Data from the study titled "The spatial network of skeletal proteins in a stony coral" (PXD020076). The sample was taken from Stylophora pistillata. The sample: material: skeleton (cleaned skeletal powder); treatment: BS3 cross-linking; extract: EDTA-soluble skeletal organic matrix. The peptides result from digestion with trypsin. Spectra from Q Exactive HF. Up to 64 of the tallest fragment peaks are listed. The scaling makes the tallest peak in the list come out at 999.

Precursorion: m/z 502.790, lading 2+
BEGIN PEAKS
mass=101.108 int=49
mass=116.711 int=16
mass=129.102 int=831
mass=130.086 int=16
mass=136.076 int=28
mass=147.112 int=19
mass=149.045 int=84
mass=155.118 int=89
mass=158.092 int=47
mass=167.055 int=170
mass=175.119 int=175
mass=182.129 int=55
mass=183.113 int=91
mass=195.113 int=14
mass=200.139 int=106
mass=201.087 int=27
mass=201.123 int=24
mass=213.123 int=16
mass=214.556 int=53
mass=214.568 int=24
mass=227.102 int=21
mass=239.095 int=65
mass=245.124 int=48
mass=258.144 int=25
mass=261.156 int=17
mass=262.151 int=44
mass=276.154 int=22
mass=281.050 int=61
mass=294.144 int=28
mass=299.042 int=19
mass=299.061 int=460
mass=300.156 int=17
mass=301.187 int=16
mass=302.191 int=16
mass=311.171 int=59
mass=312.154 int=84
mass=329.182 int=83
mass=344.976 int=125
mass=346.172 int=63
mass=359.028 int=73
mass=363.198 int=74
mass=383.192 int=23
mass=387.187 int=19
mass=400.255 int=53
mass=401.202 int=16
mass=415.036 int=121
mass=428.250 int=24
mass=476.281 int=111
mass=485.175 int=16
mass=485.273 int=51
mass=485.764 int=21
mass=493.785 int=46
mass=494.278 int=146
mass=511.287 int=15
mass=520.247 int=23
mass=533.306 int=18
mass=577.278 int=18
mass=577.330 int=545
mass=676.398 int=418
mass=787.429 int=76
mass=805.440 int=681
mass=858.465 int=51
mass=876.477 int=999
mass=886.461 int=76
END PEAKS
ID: KAEVTITSR
Probability: 99%
Not ruled out: none close
Modifications: none; Monoisotopic mass: 1003.5662 Da; Intensity explained: 61%; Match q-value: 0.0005; Protein: MAM and LDL-receptor class A domain-containing protein 1 (M1TA72); Location: 126-134; Measured neutral mass: 1003.565 Da; Stretches of unproven order: none
Fragment matches:
175.119 → y1+
262.151 → y2+
363.198 → y3+
476.281 → y4+
577.330 → y5+
676.398 → y6+
805.440 → y7+
876.477 → y8+
200.139 → b2+
329.182 → b3+
428.250 → b4+
158.092 → y1-NH3+
245.124 → y2-NH3+
346.172 → y3-NH3+
787.429 → y7-H2O+
858.465 → y8-H2O+
182.129 → b2-H2O+
183.113 → b2-NH3+
311.171 → b3-H2O+
312.154 → b3-NH3+
511.287 → b5-H2O+
101.108 → a1+
301.187 → a3+
400.255 → a4+
493.785 → parent-H2O++
494.278 → parent-NH3++
201.087 → internal AE
201.123 → internal VT
300.156 → internal AEV
401.202 → internal AEVT